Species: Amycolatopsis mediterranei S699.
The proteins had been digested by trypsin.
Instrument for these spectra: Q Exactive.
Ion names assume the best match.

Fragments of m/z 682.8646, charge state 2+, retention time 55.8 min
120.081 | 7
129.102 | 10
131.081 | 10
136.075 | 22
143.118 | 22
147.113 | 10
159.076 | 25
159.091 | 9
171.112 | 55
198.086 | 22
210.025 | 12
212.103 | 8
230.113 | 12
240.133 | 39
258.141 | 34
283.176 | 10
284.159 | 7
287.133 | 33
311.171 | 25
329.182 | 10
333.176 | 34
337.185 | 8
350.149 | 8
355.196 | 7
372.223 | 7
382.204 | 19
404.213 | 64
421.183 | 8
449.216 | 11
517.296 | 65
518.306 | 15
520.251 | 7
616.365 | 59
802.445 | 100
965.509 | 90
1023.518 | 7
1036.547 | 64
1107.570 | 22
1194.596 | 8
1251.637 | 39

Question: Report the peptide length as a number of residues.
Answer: The peptide has 13 residues.

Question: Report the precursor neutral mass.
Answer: The m/z less the proton mass (1.00728), all multiplied by 2, is 1363.715 Da.

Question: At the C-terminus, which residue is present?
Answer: K, lysine.

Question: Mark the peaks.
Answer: [(129.102, "y1-H2O+"), (131.081, "internal SA-CO"), (136.075, "imm Y"), (143.118, "a2+"), (147.113, "y1+"), (159.076, "internal SA"), (159.091, "imm W"), (171.112, "b2+"), (212.103, "internal SAA-H2O"), (230.113, "internal SAA"), (240.133, "b3-H2O+"), (258.141, "b3+"), (287.133, "internal GSAA"), (311.171, "b4-H2O+"), (329.182, "b4+"), (333.176, "y3+"), (350.149, "internal YW"), (382.204, "b5-H2O+"), (404.213, "y4+"), (421.183, "internal AYW"), (449.216, "internal YWV"), (517.296, "y5+"), (520.251, "internal AYWV"), (616.365, "y6+"), (802.445, "y7+"), (965.509, "y8+"), (1036.547, "y9+"), (1107.570, "y10+"), (1251.637, "y12+")]

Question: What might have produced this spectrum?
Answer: LGSAAYWVLAGEK (99%)

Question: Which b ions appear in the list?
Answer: b2, b3 and b4.

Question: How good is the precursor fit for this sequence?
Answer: Computed m/z 682.8641, giving +0.8 ppm error.